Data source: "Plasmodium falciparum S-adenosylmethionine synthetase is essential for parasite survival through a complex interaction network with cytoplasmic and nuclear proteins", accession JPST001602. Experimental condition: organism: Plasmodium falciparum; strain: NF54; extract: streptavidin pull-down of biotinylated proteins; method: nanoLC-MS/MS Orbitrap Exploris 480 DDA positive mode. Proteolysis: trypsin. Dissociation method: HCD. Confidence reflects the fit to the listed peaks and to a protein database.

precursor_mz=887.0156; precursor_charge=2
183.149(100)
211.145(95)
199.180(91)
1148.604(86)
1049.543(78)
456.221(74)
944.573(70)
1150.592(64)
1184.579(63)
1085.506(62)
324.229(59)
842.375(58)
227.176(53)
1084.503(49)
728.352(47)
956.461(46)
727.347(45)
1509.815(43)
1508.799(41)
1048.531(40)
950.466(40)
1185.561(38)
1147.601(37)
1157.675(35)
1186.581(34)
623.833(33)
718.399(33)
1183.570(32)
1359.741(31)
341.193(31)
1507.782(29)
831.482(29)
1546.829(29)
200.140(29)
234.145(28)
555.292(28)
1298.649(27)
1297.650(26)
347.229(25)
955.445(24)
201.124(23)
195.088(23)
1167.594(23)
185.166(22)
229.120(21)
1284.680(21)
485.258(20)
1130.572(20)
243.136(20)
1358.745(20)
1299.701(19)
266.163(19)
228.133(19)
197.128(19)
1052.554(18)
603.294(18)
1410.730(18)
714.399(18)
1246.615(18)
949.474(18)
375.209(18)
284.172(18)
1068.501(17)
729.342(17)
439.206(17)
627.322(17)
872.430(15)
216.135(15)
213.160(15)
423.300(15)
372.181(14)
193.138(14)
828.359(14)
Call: LIFNQNVLIEEILSK
How sure: 0.99
Next best: n/a
Modifications: none; Chemical formula: C82H137N19O24; Mass error: +4.7 ppm; Backbone bonds with an ion: 7 of 14; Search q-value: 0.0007; Neutral mass: 1772.017 Da
Annotated peaks: a2 199.180; y2-H2O 216.135; b2 227.176; y2 234.145; y3 347.229; y6 718.399; y7 831.482; y8 944.573; y10 1157.675